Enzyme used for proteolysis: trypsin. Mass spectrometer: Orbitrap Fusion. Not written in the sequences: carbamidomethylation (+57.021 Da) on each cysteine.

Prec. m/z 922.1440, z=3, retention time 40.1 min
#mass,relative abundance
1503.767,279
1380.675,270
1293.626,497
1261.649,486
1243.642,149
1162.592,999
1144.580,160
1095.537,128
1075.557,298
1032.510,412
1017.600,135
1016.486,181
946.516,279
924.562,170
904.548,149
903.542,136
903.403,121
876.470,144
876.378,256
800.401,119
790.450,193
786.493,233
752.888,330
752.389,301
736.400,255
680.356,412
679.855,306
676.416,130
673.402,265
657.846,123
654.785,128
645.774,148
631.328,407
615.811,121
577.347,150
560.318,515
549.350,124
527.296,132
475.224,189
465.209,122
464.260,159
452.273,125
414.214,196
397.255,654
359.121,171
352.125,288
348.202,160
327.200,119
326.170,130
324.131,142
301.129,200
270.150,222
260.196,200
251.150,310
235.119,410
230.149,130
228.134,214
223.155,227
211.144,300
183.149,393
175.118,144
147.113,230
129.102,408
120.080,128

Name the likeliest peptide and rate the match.
KTPHLVNLNEDPLMSECLLYHIK, probability 99%

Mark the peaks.
y1 at 147.113, y2 at 260.196, y3 at 397.255, y4 at 560.318, y5 at 673.402, y7 at 946.516, y8 at 1075.557, y9 at 1162.592, y10 at 1293.626, y12 at 1503.767, y12++ at 752.389, b2 at 230.149, b3 at 327.200, b4 at 464.260, b5 at 577.347, b6 at 676.416, b7 at 790.450, b8 at 903.542, b8++ at 452.273, b11 at 1261.649, b11++ at 631.328, b12++ at 679.855, b13++ at 736.400, y1-H2O at 129.102, y9-H2O at 1144.580, b11-H2O at 1243.642, a5 at 549.350, PL-CO internal at 183.149, PL internal at 211.144, HL-CO internal at 223.155, NL internal at 228.134, PH internal at 235.119, HL internal at 251.150, YH internal at 301.129, DPL internal at 326.170, PHL internal at 348.202, NED internal at 359.121, LYH internal at 414.214, LLYH internal at 527.296, b12++ iso1 at 680.356, y12++ iso1 at 752.888, b8 iso1 at 904.548